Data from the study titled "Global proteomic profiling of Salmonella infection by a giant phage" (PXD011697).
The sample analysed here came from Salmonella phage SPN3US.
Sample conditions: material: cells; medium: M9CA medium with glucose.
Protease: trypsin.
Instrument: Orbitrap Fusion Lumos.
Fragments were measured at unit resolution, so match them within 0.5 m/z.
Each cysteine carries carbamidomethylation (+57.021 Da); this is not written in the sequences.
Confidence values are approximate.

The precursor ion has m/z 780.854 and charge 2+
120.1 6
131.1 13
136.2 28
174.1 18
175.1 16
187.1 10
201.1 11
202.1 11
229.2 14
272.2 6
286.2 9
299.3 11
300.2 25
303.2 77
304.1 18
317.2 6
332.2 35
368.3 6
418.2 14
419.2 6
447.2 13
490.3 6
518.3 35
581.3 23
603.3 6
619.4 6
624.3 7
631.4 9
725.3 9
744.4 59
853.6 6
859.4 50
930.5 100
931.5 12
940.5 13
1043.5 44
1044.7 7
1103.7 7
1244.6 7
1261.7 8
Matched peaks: 136.2 Imm-Y, 187.1 b2, 272.2 a3, 286.2 y2-NH3, 300.2 b3, 303.2 y2, 418.2 y3, 490.3 a4, 518.3 b4, 581.3 y4, 603.3 a5, 631.4 b5, 744.4 y5, 859.4 y6, 930.5 y7, 931.5 y7 isotope, 1043.5 y8, 1044.7 y8 isotope, 1244.6 y9-NH3, 1261.7 y9
Candidate: ADLW(diox)LADYYDQR
Certainty: 90%
Other possibilities: none
Modified residues: dioxidation on W4
Chemical formula: C70H97N17O24
Monoisotopic mass: 1559.6892 Da
Share of listed intensity explained: 70%
Order not shown by the fragments: A1-D2, Q11-R12